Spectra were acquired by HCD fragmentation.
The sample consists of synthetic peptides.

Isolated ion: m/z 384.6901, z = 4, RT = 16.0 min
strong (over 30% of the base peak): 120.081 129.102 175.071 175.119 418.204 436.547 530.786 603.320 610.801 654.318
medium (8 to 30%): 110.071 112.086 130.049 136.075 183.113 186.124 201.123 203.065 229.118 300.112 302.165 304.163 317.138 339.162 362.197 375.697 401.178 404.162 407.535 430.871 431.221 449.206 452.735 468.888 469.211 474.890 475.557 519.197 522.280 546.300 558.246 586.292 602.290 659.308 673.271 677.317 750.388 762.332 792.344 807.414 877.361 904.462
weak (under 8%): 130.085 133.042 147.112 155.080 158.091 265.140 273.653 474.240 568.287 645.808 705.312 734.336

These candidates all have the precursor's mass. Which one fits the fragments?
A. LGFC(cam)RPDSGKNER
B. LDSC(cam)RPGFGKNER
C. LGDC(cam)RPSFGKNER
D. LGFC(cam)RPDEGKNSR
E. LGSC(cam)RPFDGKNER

Answer: B
b and y ions matched to peaks: 8 for A, 19 for B, 10 for C, 2 for D and 8 for E.

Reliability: 0.99
Marked peaks: immonium R-NH3 112.086, immonium F 120.081, immonium C(cam) 133.042, int PG 155.080, y1-NH3 158.091, int DS-CO 175.071, y1 175.119, int GK 186.124, a2 201.123, int DS 203.065, b2 229.118, y4-NH3++ 265.140, y4++ 273.653, y5++ 302.165, y2 304.163, int C(cam)R 317.138, y6++ 375.697, y3-NH3 401.178, y10+++ 407.535, y3 418.204, y11+++ 436.547, y8++ 452.735, y12+++ 474.890, int DSC(cam)R 519.197, y9++ 530.786, y4 546.300, y5-NH3 586.292, y10-NH3++ 602.290, y5 603.320, y10++ 610.801, y11-NH3++ 645.808, y11++ 654.318, y6 750.388, y7 807.414, y8 904.462